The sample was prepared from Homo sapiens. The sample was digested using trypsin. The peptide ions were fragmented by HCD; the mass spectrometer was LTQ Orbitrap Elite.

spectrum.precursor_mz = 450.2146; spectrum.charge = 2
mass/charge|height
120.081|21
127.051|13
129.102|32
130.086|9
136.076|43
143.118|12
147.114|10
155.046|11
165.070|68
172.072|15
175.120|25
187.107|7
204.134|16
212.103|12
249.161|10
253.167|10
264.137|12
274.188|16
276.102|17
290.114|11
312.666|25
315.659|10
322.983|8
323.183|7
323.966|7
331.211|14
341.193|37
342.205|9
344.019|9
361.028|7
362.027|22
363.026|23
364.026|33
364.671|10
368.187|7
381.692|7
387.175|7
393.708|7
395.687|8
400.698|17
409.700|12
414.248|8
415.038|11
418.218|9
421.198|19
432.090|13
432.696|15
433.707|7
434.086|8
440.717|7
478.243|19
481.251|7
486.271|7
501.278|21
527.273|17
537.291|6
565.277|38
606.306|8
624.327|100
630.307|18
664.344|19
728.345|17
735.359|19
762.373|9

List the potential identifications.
{"M[Oxidation]QPWHGK": "almost certain, 99%"}

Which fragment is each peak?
{"y1": 147.11, "y2": 204.13, "y3": 341.19, "y4": 527.27, "y4 2+": 264.14, "y5": 624.33, "y5 2+": 312.67, "b2": 276.10, "y1-H2O": 129.10, "y1-NH3": 130.09, "y2-NH3": 187.11, "y3-H2O": 323.18, "y6-NH3": 735.36, "y6-NH3 2+": 368.19, "b2-CH4SO": 212.10, "precursor-CH4SO 2+": 418.22, "int. PWH": 421.20}

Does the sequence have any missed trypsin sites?
No.

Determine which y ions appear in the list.
y1, y2, y3, y4 and y5.